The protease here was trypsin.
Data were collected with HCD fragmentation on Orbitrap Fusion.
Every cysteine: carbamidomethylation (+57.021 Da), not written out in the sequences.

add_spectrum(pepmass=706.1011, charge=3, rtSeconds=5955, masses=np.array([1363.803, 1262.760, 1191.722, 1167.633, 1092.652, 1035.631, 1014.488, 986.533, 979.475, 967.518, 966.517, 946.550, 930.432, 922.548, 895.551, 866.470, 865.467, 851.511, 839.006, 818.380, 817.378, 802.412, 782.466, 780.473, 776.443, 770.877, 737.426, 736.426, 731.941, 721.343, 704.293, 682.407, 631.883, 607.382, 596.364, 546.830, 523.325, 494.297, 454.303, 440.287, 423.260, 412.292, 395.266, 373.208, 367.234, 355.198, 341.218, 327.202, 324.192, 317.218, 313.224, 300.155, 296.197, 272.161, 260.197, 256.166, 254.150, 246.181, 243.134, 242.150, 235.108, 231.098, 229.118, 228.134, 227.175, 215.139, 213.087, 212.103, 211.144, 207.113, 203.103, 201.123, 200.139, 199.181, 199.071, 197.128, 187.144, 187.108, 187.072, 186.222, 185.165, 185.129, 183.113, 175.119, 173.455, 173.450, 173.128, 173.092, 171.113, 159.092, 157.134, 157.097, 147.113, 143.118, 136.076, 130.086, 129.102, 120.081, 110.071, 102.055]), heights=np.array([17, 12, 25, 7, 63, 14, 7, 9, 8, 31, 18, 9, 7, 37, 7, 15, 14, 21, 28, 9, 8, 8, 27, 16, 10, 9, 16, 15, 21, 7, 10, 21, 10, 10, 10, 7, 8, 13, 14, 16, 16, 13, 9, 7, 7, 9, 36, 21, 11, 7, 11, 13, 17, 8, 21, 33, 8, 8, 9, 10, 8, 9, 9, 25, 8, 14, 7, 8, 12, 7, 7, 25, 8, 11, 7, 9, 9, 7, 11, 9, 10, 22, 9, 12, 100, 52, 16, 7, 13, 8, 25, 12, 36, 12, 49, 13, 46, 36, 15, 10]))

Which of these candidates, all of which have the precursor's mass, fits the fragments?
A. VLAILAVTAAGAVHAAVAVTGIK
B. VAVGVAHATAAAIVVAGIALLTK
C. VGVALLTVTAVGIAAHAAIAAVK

The answer is C, VGVALLTVTAVGIAAHAAIAAVK. Match counts for b and y ions: 3 for A, 4 for B and 23 for C.

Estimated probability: 0.99
Fragment annotation: 110.07 [H immonium], 129.10 [a(2)], 130.09 [y(1)-NH3], 147.11 [y(1)], 157.10 [b(2)], 228.13 [GVA internal], 242.15 [GIA internal], 246.18 [y(2)], 254.15 [VTA-H2O internal], 256.17 [b(3)], 272.16 [VTA internal], 317.22 [y(3)], 327.20 [b(4)], 341.22 [GVAL internal], 373.21 [TVTA internal], 412.29 [a(5)], 440.29 [b(5)], 546.83 [y(12) 2+], 596.36 [y(13) 2+], 631.88 [y(14) 2+], 682.41 [y(15) 2+], 731.94 [y(16) 2+], 780.47 [y(8)], 782.47 [y(17) 2+], 839.01 [y(18) 2+], 851.51 [y(9)], 895.55 [y(19) 2+], 922.55 [y(10)], 1035.63 [y(11)], 1092.65 [y(12)], 1191.72 [y(13)], 1262.76 [y(14)], 1363.80 [y(15)]
Probably co-isolated: ADLEM(+15.99)QIESLTEELAYLK/3 at m/z 704.69, with 187.07 [b(2)], 260.20 [y(2)], 300.16 [b(3)], 423.26 [y(3)], 494.30 [y(4)], 607.38 [y(5)], 704.29 [b(6)], 736.43 [y(6)], 817.38 [b(7)], 865.47 [y(7)], 966.52 [y(8)]